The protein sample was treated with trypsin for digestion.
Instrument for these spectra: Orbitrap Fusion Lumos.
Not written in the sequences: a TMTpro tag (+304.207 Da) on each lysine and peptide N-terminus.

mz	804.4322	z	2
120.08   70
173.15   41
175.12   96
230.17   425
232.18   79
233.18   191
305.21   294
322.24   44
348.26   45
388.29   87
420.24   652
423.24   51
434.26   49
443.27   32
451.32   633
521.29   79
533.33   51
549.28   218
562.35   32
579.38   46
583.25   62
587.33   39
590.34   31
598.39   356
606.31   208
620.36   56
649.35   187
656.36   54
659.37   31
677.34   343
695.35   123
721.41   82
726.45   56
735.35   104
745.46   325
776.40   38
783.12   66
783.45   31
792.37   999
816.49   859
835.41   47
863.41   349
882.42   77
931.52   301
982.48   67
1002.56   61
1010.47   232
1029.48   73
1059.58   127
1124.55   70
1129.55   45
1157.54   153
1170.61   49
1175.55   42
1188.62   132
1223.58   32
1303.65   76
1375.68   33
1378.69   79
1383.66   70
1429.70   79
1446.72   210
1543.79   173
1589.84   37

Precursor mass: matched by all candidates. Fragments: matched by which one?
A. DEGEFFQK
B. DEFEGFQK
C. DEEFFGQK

A
b and y ions matched to peaks: 13 for A, 11 for B and 9 for C.

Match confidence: near certain, 99%
Identified fragments:
immonium F 120.08
cleaved tag 305.21
b1 420.24
y1 451.32
a2 521.29
b2 549.28
y2-NH3 562.35
y2 579.38
b3 606.31
y3 726.45
b4 735.35
b5 882.42
y5 1002.56
b6 1029.48
y6 1059.58
a7 1129.55
b7 1157.54
y7-H2O 1170.61
y7 1188.62